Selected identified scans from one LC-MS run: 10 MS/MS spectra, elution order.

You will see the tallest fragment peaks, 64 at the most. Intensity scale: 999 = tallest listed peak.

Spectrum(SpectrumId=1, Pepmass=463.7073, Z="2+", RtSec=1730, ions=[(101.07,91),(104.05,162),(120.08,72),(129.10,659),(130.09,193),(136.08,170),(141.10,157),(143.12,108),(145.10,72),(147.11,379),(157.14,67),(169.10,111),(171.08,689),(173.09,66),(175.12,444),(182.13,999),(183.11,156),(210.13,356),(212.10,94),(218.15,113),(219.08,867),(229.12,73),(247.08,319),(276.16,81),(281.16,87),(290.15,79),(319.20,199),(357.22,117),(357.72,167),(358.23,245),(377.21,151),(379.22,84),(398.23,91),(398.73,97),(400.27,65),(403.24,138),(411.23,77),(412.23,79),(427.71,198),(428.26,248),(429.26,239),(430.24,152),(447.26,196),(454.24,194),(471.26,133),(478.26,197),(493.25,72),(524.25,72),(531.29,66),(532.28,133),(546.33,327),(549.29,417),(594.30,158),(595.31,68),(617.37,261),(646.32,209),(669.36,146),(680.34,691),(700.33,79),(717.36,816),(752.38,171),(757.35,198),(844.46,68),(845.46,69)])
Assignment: DMMATTEK [confident, 99%]
Chemical formula: C36H63N9O15S2
Theoretical neutral mass: 925.3885 Da
Share of listed intensity explained: 30%
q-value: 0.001
Measured neutral mass: 925.400 Da
Order not fixed by the main ion series: D1-M2
Interpreted peaks:
immonium M 104.05
y1-H2O 129.10
y1-NH3 130.09
y1 147.11
a2 219.08
b2 247.08
y2 276.16
y3 377.21
y4 478.26
y5-H2O 531.29
y5 549.29
y6 680.34

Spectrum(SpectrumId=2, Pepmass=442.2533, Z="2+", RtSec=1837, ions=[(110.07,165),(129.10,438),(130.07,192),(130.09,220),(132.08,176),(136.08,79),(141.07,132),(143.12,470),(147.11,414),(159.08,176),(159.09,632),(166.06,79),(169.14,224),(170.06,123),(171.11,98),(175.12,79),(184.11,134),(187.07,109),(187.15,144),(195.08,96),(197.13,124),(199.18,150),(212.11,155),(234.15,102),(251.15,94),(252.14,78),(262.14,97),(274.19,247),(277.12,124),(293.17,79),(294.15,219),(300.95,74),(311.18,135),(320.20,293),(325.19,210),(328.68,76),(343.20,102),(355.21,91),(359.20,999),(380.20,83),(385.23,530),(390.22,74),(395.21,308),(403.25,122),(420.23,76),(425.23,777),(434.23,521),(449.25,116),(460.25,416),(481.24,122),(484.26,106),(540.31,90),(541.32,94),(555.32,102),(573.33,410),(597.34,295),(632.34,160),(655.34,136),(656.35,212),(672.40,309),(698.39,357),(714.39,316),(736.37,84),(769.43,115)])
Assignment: NPVLTPDK [confident, 99%]
Chemical formula: C39H66N10O13
Theoretical neutral mass: 882.4811 Da
Share of listed intensity explained: 35%
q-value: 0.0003
Measured neutral mass: 882.492 Da
Order not fixed by the main ion series: none
Interpreted peaks:
y1-H2O 129.10
y1-NH3 130.09
y1 147.11
a2 184.11
b2-NH3 195.08
b2 212.11
y2 262.14
b3-H2O 293.17
b3-NH3 294.15
b3 311.18
y3 359.20
y7^2+ 385.23
y4 460.25
y5-H2O 555.32
y5 573.33
y6 672.40

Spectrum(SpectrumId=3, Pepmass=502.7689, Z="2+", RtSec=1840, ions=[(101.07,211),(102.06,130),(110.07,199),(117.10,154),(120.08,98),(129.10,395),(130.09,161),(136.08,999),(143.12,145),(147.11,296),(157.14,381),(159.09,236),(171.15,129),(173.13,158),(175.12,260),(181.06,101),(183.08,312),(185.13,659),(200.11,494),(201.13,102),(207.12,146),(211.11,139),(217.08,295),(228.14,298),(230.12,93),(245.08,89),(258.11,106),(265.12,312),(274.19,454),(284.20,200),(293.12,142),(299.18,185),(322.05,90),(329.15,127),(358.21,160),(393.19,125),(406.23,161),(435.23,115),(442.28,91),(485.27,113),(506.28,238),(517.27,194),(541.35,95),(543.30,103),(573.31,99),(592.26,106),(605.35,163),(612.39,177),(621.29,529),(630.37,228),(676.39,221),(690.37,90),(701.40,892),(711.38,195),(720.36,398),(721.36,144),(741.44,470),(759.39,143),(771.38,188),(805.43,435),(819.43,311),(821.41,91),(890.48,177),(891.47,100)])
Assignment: AQEAVLAM[Oxidation]R [confident, 99%]
Chemical formula: C41H73N13O14S
Theoretical neutral mass: 1003.5121 Da
Share of listed intensity explained: 24%
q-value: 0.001
Measured neutral mass: 1003.523 Da
Order not fixed by the main ion series: A1-Q2, A7-M8
Interpreted peaks:
immonium Q 101.07
immonium E 102.06
y1 175.12
b2-NH3 183.08
b2 200.11
b3 329.15
y3 393.19
y4-CH4SO 442.28
y4 506.28
y5-CH4SO 541.35
y5 605.35
y6-CH4SO 612.39
y6 676.39
y7-CH4SO 741.44
y7 805.43
Probable co-eluting peptide: IAVVGESGSGK, charge 2, m/z 502.28; its peaks: y1 147.11, b2 185.13, b3 284.20, y5 435.23, y7 621.29, y8 720.36, y9 819.43

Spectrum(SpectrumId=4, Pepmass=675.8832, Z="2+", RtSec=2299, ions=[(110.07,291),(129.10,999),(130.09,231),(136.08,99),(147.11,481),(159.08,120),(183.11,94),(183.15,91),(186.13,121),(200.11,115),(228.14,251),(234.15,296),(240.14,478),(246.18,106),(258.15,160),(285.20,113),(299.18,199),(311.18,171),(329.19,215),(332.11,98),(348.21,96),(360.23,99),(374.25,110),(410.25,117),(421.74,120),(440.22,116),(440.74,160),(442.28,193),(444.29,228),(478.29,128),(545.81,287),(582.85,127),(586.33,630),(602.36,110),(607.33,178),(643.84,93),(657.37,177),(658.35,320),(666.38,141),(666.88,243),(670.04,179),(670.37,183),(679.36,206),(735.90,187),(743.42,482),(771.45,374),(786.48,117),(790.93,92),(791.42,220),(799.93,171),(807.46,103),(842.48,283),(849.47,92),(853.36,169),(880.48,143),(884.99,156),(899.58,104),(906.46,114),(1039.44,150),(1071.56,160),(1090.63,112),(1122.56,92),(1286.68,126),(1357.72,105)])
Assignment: EGHQIIANEIVK [fairly confident, 90%] or TGTPIHPMAPLSK isolated at M+1 [doubtful, 10%]
Chemical formula: C59H99N17O19
Theoretical neutral mass: 1349.7303 Da
Share of listed intensity explained: 23%
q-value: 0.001
Measured neutral mass: 1349.752 Da
Order not fixed by the main ion series: E1-G2, H3-Q4, I6-A7, N8-I10
Interpreted peaks under the best match:
immonium H 110.07
y1-H2O 129.10
y1-NH3 130.09
y1 147.11
a2 159.08
y2 246.18
y10^2+ 582.85
y5 602.36
precursor-H2O^2+ 666.88
y7 786.48
y8 899.58
Probable co-eluting peptide: EKAVQLASEDLAGKPDNIK, charge 3, m/z 676.04; its peaks: b2 258.15, b3 329.19, y3 374.25, y5 586.33, y7 771.45, y8 842.48, y12 1286.68, y13 1357.72

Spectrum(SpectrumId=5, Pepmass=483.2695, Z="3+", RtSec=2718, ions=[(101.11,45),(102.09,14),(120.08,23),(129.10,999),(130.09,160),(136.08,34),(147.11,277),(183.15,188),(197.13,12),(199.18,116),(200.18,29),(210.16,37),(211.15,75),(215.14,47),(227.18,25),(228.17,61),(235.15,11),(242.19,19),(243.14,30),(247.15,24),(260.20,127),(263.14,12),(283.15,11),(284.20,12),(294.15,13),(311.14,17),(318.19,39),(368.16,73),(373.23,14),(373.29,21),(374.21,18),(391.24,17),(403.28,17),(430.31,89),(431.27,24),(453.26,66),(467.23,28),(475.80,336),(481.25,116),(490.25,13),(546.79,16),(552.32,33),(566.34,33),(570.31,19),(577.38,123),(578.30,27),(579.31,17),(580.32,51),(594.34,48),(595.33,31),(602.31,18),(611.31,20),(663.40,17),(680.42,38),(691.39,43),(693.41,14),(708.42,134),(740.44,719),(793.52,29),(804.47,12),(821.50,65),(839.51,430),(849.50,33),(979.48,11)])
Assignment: LIELADKLEEM[Oxidation]K [fairly confident, 90%]
Chemical formula: C63H110N14O22S
Theoretical neutral mass: 1446.7640 Da
Share of listed intensity explained: 33%
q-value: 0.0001
Measured neutral mass: 1446.787 Da
Order not fixed by the main ion series: A5-E10
Interpreted peaks:
immonium K 101.11
y1-H2O 129.10
y1-NH3 130.09
y1 147.11
a2 199.18
b2 227.18
y2 294.15
y8^2+ 490.25
y9^2+ 546.79
y10-CH4SO^2+ 579.31
y10-H2O^2+ 602.31
y10^2+ 611.31
y8 979.48

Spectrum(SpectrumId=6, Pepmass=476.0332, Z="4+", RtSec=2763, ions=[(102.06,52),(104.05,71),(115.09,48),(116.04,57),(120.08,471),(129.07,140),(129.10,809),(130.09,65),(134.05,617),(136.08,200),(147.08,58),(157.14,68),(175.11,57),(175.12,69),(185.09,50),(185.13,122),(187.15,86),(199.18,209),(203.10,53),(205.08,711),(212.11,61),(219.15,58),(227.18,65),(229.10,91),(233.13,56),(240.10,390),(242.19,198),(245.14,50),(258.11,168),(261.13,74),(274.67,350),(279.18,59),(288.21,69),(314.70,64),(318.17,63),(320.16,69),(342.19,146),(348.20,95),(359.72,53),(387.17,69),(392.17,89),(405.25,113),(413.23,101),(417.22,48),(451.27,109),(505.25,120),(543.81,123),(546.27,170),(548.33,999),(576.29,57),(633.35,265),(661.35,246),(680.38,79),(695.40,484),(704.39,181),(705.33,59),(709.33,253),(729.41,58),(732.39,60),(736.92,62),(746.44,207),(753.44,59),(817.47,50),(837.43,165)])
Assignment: IITTLTTAPHVVAALHDK [fairly confident, 90%]
Chemical formula: C86H145N23O25
Theoretical neutral mass: 1900.0782 Da
Share of listed intensity explained: 14%
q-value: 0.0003
Measured neutral mass: 1900.104 Da
Order not fixed by the main ion series: T6-A8, P9-V11, V12-K18
Interpreted peaks:
y1-H2O 129.10
y1-NH3 130.09
a2 199.18
b2 227.18
y10^2+ 543.81
y13^2+ 680.38
y14^2+ 736.92
y7 753.44

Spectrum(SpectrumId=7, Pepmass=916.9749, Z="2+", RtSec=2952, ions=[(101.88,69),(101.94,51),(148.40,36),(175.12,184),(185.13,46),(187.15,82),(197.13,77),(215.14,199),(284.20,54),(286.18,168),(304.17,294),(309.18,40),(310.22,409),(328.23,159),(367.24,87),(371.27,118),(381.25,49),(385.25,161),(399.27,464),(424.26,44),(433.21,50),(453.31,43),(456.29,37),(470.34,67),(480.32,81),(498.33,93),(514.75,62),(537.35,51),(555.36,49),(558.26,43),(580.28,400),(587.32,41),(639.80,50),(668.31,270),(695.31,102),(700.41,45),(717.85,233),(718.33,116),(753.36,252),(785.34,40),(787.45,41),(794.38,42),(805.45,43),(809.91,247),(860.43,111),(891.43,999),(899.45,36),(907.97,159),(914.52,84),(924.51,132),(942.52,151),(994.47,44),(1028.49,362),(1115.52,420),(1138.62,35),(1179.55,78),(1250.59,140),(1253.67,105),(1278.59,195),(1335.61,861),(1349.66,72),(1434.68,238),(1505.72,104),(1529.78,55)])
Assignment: LTLAVGYSHPVDFEER [confident, 99%]
Chemical formula: C83H125N21O26
Theoretical neutral mass: 1831.9105 Da
Share of listed intensity explained: 90%
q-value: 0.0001
Measured neutral mass: 1831.935 Da
Order not fixed by the main ion series: none
Interpreted peaks:
y1 175.12
int(LA) 185.13
a2 187.15
b2-H2O 197.13
b2 215.14
int(LAV) 284.20
int(TLA) 286.18
y2 304.17
b3-H2O 310.22
b3 328.23
a4 371.27
b4-H2O 381.25
int(TLAV) 385.25
b4 399.27
y3 433.21
a5 470.34
b5-H2O 480.32
b5 498.33
y8^2+ 514.75
b6-H2O 537.35
b6 555.36
y9^2+ 558.26
y4 580.28
y10^2+ 639.80
y11^2+ 668.31
y5 695.31
b7-H2O 700.41
y12^2+ 717.85
y13^2+ 753.36
b8-H2O 787.45
y6 794.38
b8 805.45
y14^2+ 809.91
y15^2+ 860.43
y7 891.43
precursor-H2O^2+ 907.97
a9 914.52
b9-H2O 924.51
b9 942.52
y8 1028.49
y9 1115.52
b12 1253.67
y10 1278.59
y11 1335.61
y12 1434.68
y13 1505.72
b14 1529.78
Probable co-eluting peptide: VLNSAVANAENNFSLDR, charge 2, m/z 917.47; its peaks: y8 994.47, y10 1179.55, y11 1250.59, y12 1349.66

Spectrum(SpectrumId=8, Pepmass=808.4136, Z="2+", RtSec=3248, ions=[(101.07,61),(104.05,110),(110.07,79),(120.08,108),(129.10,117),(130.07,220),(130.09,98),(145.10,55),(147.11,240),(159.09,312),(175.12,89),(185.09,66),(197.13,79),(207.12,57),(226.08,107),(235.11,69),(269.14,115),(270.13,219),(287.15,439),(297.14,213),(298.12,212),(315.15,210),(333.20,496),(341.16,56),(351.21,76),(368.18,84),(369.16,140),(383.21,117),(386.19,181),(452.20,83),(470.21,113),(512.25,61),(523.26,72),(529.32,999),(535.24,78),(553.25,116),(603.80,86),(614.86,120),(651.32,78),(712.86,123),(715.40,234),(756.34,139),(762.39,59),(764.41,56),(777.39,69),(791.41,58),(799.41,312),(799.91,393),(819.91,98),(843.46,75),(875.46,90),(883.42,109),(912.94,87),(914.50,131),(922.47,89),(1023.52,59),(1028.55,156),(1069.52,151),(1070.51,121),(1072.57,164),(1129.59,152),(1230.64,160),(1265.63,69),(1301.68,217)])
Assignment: QWATTNAQWPVWK [confident, 99%]
Chemical formula: C77H106N20O19
Theoretical neutral mass: 1614.7943 Da
Share of listed intensity explained: 65%
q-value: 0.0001
Measured neutral mass: 1614.813 Da
Order not fixed by the main ion series: Q1-W2, P10-V11
Interpreted peaks:
a1 101.07
y1-H2O 129.10
y1-NH3 130.09
y1 147.11
immonium W 159.09
int(PV) 197.13
a2 287.15
b2-H2O 297.14
b2-NH3 298.12
b2 315.15
y2 333.20
b3-H2O 368.18
b3-NH3 369.16
int(WPV) 383.21
b3 386.19
b4-NH3 470.21
y4 529.32
y5 715.40
b7-NH3 756.34
precursor-H2O^2+ 799.41
precursor-H2O^2+ 13C 799.91
y6 843.46
b8-H2O 883.42
y7 914.50
y8 1028.55
y9 1129.59
y10 1230.64
b11-H2O 1265.63
y11 1301.68

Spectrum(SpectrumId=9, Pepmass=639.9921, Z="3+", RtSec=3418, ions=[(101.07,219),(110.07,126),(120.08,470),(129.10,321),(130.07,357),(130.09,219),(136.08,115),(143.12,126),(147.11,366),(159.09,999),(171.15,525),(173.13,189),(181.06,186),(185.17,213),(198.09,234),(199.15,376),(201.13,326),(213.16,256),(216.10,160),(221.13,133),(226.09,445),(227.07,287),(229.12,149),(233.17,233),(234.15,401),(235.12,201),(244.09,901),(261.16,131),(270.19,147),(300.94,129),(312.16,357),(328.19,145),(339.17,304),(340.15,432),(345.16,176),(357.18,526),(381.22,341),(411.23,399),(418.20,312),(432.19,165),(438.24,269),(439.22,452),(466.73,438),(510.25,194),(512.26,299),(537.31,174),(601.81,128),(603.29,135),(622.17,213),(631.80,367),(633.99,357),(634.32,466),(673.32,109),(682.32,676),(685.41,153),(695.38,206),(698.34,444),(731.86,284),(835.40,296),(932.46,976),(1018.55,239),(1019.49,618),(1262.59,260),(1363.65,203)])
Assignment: QDIVVTGWSPHWMFSK [confident, 99%]
Chemical formula: C90H128N22O23S
Theoretical neutral mass: 1916.9243 Da
Share of listed intensity explained: 83%
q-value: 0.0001
Measured neutral mass: 1916.954 Da
Order not fixed by the main ion series: Q1-D2
Interpreted peaks:
a1 101.07
immonium H 110.07
immonium F 120.08
y1-H2O 129.10
y1-NH3 130.09
y1 147.11
immonium W 159.09
int(VV-CO) 171.15
int(VT-CO) 173.13
int(IV-CO) 185.17
int(VV) 199.15
int(VT) 201.13
int(IV) 213.16
b2-H2O 226.09
b2-NH3 227.07
int(DI) 229.12
y2 234.15
int(PH) 235.12
b2 244.09
int(DIV) 328.19
b3-H2O 339.17
b3-NH3 340.15
int(TGW) 345.16
b3 357.18
y3 381.22
y6^2+ 418.20
int(TGWS) 432.19
b4-H2O 438.24
b4-NH3 439.22
y7^2+ 466.73
y8^2+ 510.25
y4 512.26
b5-H2O 537.31
b11-H2O^2+ 601.81
y9^2+ 603.29
y10^2+ 631.80
precursor-H2O^3+ 633.99
precursor-H2O^3+ 13C 634.32
y11-H2O^2+ 673.32
y11^2+ 682.32
b7-H2O 695.38
y5 698.34
y12^2+ 731.86
y6 835.40
y7 932.46
y8 1019.49
y10 1262.59
y11 1363.65

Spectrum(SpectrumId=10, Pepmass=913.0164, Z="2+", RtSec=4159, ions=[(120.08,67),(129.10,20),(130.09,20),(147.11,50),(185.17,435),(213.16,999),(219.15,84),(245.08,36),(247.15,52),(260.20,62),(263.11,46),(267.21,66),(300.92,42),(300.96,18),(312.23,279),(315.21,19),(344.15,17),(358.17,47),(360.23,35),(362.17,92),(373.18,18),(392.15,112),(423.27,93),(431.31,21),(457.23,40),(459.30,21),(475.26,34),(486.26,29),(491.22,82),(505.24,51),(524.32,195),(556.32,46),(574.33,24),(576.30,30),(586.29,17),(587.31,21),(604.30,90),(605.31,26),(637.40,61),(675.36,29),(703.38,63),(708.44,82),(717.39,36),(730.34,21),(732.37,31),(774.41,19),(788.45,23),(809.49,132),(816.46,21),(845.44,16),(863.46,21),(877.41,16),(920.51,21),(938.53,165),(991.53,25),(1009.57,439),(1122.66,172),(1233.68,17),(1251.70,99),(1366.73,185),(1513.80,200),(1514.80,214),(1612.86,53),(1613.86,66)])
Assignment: VLVFDEIAETAITYLK [confident, 99%]
Chemical formula: C86H137N17O26
Theoretical neutral mass: 1823.9921 Da
Share of listed intensity explained: 89%
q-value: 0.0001
Measured neutral mass: 1824.018 Da
Order not fixed by the main ion series: V1-L2
Interpreted peaks:
immonium F 120.08
y1-H2O 129.10
y1-NH3 130.09
y1 147.11
a2 185.17
b2 213.16
int(VF-CO) 219.15
int(DE) 245.08
int(VF) 247.15
y2 260.20
int(FD) 263.11
b3 312.23
int(DEI) 358.17
int(LVF) 360.23
int(VFD) 362.17
int(AETA) 373.18
int(FDE) 392.15
y3 423.27
a4 431.31
b4 459.30
int(LVFD) 475.26
int(VFDE) 491.22
int(FDEI) 505.24
y4 524.32
b5-H2O 556.32
b5 574.33
y5 637.40
y12-NH3^2+ 675.36
b6 703.38
y6 708.44
y7 809.49
b7 816.46
y8 938.53
y9 1009.57
y10 1122.66
y11-H2O 1233.68
y11 1251.70
y12 1366.73
y13 1513.80
y13 13C 1514.80
y14 1612.86
y14 13C 1613.86

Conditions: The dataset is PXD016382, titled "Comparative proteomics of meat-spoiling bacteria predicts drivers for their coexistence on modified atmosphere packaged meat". Sample details: material: bacterial cells; medium: meat simulation medium; time: exponential growth phase. Proteolysis was carried out with trypsin. The measurements used Q Exactive HF-X as the mass spectrometer and HCD for fragmentation.